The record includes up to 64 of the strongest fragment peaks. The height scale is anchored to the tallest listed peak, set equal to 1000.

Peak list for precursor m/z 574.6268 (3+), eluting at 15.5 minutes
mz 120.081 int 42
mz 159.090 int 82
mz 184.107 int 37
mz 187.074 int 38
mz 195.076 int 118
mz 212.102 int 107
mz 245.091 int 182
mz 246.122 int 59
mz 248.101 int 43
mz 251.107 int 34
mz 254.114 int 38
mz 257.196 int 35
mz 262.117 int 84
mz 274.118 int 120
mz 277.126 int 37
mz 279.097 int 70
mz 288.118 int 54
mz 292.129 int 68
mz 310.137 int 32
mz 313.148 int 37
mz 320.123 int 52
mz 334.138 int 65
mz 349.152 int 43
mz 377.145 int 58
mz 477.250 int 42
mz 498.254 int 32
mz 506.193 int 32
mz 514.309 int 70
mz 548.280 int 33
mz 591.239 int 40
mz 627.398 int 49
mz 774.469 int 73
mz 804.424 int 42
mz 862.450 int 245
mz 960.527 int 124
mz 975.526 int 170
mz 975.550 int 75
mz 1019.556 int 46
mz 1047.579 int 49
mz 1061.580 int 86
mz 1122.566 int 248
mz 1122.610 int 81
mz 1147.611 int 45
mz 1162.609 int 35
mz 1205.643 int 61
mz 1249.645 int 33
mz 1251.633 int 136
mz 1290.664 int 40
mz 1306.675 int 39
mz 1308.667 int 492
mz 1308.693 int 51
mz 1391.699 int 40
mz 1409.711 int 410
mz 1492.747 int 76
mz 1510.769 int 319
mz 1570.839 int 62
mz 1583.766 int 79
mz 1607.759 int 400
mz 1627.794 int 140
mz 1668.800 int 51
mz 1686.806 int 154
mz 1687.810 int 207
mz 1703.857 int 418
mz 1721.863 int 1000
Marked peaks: F immonium (120.08) | W immonium (159.09) | a2 (184.11) | b2-NH3 (195.08) | b2 (212.10) | y2 (262.12) | int(TGE) (288.12) | b3 (313.15) | int(GEF) (334.14) | y3 (349.15) | y4 (477.25) | y5 (548.28) | y15++ (804.42) | y8 (862.45) | y9 (975.53) | y10 (1122.61) | y11 (1251.63) | y12-H2O (1290.66) | y12 (1308.67) | y13-H2O (1391.70) | y13 (1409.71) | y14-H2O (1492.75) | y14 (1510.77) | precursor (1721.86)
Proposed sequence: NPTTGEFLGRTAKSWG
Match confidence: near certain
Modifications: none; Formula: C76H116N22O24; Calculated monoisotopic mass: 1720.8533 Da; Precursor error: +3.1 ppm; Matched intensity: 52%; Source protein: Sodium/potassium-transporting ATPase subunit beta-3 (ATP1B3, P54709); Protein's organism: Homo sapiens; Precursor neutral mass: 1720.859 Da; Order not shown by the fragments: G9-T11, W15-G16

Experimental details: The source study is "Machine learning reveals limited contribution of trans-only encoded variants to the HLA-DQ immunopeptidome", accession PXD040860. Organism: Homo sapiens. Experimental condition: run type: fraction series; strain: IHW09090; material: HLA-homozygous B lymphoblastoid cells; medium: RPMI with 15% fetal bovine serum and sodium pyruvate; extract: HLA-DQ-bound peptides (SPVL3 antibody affinity eluate); fraction: RP-HPLC fraction 21. The peptides were not produced by a protease digestion step. Acquired on TripleTOF 5600.